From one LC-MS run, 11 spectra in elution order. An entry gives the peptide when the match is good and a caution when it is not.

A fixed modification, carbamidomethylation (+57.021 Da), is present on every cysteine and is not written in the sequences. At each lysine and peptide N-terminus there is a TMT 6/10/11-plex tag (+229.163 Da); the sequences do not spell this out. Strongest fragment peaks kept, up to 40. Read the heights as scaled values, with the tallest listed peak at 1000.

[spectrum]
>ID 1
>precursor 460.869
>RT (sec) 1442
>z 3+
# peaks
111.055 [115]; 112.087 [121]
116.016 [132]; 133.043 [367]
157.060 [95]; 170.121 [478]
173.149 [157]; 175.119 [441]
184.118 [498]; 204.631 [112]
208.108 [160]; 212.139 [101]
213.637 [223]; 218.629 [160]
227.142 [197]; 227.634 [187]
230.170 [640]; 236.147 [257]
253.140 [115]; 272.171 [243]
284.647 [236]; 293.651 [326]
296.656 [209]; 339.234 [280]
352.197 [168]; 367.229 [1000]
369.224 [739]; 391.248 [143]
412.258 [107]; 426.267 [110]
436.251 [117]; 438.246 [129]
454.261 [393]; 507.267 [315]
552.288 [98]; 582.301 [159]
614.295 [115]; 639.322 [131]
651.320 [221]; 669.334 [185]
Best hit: HSCSGSS(ph)PPR (probable)
PTMs: phosphorylation on S7; Calculated monoisotopic mass: 1379.5856 Da; Organism: Homo sapiens; Observed mass: 1379.585 Da
Peak assignments: b1 367.229, y3 369.224, cleaved tag 230.170, b1^2 184.118, y1 175.119, b2 454.261, immonium C(cam) 133.043, a1 339.234, y2 272.171, b2^2 227.634, y7-H3PO4 669.334, y3-NH3 352.197, b2-H2O^2 218.629, y6-H3PO4 582.301, y4-H3PO4 438.246, immonium R-NH3 112.087, b2-H2O 436.251, b3 614.295, a2 426.267

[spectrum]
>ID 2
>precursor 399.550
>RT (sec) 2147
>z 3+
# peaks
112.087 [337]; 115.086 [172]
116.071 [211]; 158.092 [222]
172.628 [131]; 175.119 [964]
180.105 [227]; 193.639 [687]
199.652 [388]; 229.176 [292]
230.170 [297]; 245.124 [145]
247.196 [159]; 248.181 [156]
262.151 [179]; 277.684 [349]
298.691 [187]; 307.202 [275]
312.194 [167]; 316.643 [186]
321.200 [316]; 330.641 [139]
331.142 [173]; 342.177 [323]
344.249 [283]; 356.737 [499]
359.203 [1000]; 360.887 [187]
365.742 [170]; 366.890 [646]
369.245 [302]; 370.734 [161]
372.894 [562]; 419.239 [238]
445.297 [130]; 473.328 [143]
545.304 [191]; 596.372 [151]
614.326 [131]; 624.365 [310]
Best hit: RVS(ph)SVPSR (confident)
PTMs: phosphorylation on S3; Calculated monoisotopic mass: 1195.6277 Da; Organism: Homo sapiens; Observed mass: 1195.628 Da
Peak assignments: y3 359.203, y1 175.119, b1^2 193.639, p-H3PO4^3 366.890, b3-H3PO4^2 277.684, immonium R-NH3 112.087, y3-NH3 342.177, b4-H3PO4^2 321.200, cleaved tag 230.170, y3^2 180.105, y1-NH3 158.092, y5 545.304, y2 262.151, b5-H3PO4^2 370.734, y2-NH3 245.124, y6-H3PO4 614.326

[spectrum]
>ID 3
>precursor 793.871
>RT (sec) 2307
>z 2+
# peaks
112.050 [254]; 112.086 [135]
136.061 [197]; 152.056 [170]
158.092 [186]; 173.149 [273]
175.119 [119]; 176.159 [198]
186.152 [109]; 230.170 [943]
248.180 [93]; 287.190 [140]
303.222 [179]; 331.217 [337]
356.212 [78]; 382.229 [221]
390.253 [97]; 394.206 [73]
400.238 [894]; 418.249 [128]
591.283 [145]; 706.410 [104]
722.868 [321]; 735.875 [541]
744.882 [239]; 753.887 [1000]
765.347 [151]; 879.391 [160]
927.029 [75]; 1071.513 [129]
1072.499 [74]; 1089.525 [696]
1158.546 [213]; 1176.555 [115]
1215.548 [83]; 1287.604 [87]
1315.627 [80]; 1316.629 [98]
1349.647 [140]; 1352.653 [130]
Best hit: TS(ph)PLNSSGSSQGR (confident)
PTMs: phosphorylation on S2; Calculated monoisotopic mass: 1585.7300 Da; Organism: Homo sapiens; Observed mass: 1585.727 Da
Peak assignments: cleaved tag 230.170, b2-H3PO4 400.238, y11 1089.525, b1 331.217, p-H3PO4^2 744.882, y12-H3PO4 1158.546, y1-NH3 158.092, a1 303.222, y9 879.391, y8 765.347, y6 591.283, immonium R-NH3 112.086, y11-H2O 1071.513, y1 175.119, y11-NH3 1072.499

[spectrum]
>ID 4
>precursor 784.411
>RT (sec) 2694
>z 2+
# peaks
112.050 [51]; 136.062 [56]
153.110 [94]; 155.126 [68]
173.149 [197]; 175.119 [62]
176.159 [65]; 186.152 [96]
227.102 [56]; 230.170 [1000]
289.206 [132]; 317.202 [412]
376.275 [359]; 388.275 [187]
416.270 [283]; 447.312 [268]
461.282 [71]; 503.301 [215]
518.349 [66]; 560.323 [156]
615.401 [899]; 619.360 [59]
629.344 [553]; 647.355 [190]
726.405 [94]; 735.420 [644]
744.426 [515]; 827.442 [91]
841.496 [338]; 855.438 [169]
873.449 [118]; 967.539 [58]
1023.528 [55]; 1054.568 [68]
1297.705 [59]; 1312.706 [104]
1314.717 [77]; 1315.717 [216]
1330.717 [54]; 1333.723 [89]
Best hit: SVSGS(ph)PEPAAK (confident)
PTMs: phosphorylation on S5; Calculated monoisotopic mass: 1566.8060 Da; Organism: Homo sapiens; Observed mass: 1566.807 Da
Peak assignments: cleaved tag 230.170, y4 615.401, p-H3PO4^2 735.420, b5-H3PO4 629.344, b1 317.202, y1 376.275, y6 841.496, b2 416.270, y2 447.312, b3 503.301, a2 388.275, b7-H3PO4 855.438, b4 560.323, a1 289.206, y9-H3PO4 1054.568, y3 518.349, y8-H3PO4 967.539, internal-PE 227.102, b9-H3PO4 1023.528

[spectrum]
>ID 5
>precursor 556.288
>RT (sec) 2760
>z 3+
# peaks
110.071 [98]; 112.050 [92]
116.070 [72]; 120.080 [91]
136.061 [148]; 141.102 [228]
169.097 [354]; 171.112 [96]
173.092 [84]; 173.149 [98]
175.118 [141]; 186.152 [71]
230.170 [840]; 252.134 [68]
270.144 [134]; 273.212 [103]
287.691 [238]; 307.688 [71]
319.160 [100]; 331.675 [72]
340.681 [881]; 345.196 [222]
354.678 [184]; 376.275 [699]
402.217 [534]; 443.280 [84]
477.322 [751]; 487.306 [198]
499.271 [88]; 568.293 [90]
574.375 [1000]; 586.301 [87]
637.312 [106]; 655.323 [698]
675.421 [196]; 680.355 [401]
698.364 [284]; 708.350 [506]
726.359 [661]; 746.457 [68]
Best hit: DGPSS(ph)APATPTK (probable); else DGPS(ph)SAPATPTK (unlikely)
The site of the modification is ambiguous.
PTMs: phosphorylation on S5; Calculated monoisotopic mass: 1665.8381 Da; Organism: Homo sapiens; Observed mass: 1665.842 Da
Peak assignments under the best match: y3 574.375, cleaved tag 230.170, y2 477.322, y1 376.275, b5-H3PO4 655.323, b6-H3PO4 726.359, b2 402.217, internal-AP 169.097, y3^2 287.691, internal-AP-CO 141.102, b1 345.196, y4 675.421, internal-PAT 270.144, b4-H2O 568.293, b3 499.271, b4 586.301, internal-AT 173.092, y5 746.457, internal-PAT-H2O 252.134

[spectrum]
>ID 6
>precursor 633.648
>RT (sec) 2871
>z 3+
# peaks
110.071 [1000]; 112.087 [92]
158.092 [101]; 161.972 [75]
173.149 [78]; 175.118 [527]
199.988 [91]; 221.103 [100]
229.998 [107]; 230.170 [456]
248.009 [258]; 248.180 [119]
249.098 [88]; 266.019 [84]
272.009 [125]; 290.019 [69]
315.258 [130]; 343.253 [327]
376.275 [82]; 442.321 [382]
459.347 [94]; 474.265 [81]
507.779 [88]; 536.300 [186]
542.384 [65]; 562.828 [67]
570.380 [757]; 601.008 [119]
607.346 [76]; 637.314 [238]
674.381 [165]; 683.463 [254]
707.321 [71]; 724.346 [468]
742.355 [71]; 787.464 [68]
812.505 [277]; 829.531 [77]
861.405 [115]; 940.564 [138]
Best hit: IVQIEQHSGAS(ph)QHR (probable)
PTMs: phosphorylation on S11; Calculated monoisotopic mass: 1897.9363 Da; Organism: Homo sapiens; Observed mass: 1897.922 Da
Peak assignments: immonium H 110.071, b3 570.380, y1 175.118, y7-H3PO4 724.346, cleaved tag 230.170, b2 442.321, b1 343.253, b5 812.505, b4 683.463, y6-H3PO4 637.314, b6 940.564, a1 315.258, y8-H3PO4 861.405, y1-NH3 158.092, immonium R-NH3 112.087, a3 542.384

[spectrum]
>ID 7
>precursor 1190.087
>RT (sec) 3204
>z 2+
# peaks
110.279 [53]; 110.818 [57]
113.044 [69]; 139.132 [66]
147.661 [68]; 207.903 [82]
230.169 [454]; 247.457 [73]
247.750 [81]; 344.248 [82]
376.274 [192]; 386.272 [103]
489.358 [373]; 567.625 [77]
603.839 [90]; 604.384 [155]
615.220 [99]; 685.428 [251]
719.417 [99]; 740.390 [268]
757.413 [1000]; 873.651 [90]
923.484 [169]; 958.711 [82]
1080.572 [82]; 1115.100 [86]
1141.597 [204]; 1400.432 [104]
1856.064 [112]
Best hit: RQQDPS(ph)PGSNLGGGDDLK (likely); else RQQDPSPGS(ph)NLGGGDDLK (unlikely)
The site of the modification is ambiguous.
Organism: Homo sapiens; Observed mass: 2378.159 Da
Peak assignments under the best match: b4 757.413, cleaved tag 230.169, y2 489.358, b4-NH3 740.390, y1 376.274, b6-H3PO4 923.484, y3 604.384, b1 386.272, y4 719.417

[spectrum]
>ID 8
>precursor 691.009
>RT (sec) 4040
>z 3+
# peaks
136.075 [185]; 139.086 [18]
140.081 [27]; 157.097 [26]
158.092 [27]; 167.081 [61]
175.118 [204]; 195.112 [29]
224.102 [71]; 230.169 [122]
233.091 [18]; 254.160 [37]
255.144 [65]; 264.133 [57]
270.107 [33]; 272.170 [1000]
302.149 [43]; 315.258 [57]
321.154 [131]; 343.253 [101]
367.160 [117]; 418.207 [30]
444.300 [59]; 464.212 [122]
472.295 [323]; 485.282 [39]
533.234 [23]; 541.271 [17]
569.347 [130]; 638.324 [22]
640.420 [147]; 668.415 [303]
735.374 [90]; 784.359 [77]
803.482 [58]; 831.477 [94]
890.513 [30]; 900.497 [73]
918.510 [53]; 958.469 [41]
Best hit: LEPVYSPPGS(ph)PPPGDPR (confident)
PTMs: phosphorylation on S10; Calculated monoisotopic mass: 2070.0026 Da; Organism: Homo sapiens; Observed mass: 2070.005 Da
Peak assignments: y2 272.170, b2 472.295, b4 668.415, y1 175.118, immonium Y 136.075, a4 640.420, b3 569.347, internal-PPPGD 464.212, cleaved tag 230.169, internal-PPGD 367.160, b1 343.253, b5 831.477, y7 735.374, b6-H2O 900.497, y2-NH3 255.144, a2 444.300, a5 803.482, a1 315.258, b6 918.510, y10-H3PO4 958.469, y2-H2O 254.160, internal-PGD 270.107, a6 890.513, internal-PP 195.112, y1-NH3 158.092, y6 638.324, y5 541.271

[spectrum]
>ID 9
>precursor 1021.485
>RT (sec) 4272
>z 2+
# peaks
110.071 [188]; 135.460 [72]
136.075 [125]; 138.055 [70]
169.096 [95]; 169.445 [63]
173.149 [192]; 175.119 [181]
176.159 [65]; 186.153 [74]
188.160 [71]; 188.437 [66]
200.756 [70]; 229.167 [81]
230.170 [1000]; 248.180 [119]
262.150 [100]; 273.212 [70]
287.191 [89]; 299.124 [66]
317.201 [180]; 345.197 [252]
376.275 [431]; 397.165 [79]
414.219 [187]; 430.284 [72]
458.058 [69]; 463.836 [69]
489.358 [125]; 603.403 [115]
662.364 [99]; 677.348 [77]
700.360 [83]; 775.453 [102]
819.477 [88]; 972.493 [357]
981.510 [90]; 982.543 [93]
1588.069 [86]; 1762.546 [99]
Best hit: DS(ph)GSFEQYSENIK (likely); else DSGS(ph)FEQYSENIK (unlikely)
The site of the modification is ambiguous.
Organism: Homo sapiens; Observed mass: 2040.955 Da
Peak assignments under the best match: cleaved tag 230.170, y1 376.275, p-H3PO4^2 972.493, b1 345.197, b2-H3PO4 414.219, a1 317.201, y2 489.358, immonium Y 136.075, y3 603.403, y6 982.543, y5 819.477

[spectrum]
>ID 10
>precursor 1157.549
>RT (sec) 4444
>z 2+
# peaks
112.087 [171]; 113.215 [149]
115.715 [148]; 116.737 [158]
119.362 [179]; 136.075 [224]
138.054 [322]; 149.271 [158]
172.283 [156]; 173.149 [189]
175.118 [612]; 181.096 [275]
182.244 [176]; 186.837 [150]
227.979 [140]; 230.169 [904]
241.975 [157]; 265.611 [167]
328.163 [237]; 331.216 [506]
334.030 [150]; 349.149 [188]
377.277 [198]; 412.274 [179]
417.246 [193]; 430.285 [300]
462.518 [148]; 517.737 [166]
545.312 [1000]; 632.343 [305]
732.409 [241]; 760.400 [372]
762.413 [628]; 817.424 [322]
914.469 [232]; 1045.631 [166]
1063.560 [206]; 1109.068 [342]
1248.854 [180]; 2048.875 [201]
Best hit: TVDSQGPTPVCT(ph)PTFLER (possible); else TVDSQGPT(ph)PVCTPTFLER (possible)
The site of the modification is ambiguous.
Organism: Homo sapiens; Observed mass: 2313.083 Da
Peak assignments under the best match: b3 545.312, cleaved tag 230.169, y6 762.413, y1 175.118, b1 331.216, b5 760.400, b6 817.424, b4 632.343, b2 430.285, a5 732.409, b7 914.469, y3 417.246, b2-H2O 412.274, immonium R-NH3 112.087

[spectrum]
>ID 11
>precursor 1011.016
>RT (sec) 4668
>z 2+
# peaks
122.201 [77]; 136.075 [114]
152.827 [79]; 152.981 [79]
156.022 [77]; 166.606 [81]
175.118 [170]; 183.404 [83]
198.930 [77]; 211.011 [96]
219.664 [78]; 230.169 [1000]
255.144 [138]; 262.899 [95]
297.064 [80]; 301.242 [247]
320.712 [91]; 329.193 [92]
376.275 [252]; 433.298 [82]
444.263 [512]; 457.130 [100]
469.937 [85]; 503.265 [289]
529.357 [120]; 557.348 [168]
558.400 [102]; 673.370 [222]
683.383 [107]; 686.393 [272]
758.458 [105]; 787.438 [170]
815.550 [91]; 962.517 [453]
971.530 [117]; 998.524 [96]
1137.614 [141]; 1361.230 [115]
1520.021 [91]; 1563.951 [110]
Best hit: VDIETPNLEGT(ph)LTGPR (possible); else VDIETPNLEGTLT(ph)GPR (possible)
The site of the modification is ambiguous.
Organism: Homo sapiens; Observed mass: 2020.017 Da
Peak assignments under the best match: cleaved tag 230.169, b2 444.263, b4 686.393, a1 301.242, y1 175.118, b5 787.438, b3 557.348, y2-NH3 255.144, a3 529.357, y7-H3PO4 683.383, b7 998.524, y3 329.193

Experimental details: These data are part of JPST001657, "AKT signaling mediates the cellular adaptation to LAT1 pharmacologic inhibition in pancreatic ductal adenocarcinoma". The sample was taken from Homo sapiens. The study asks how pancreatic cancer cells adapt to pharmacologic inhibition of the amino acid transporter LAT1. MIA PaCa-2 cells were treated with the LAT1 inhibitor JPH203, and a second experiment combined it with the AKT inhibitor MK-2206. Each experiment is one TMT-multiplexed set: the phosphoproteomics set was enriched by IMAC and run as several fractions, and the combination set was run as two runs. The enzyme used for digestion was trypsin. The measurements were made on Q Exactive.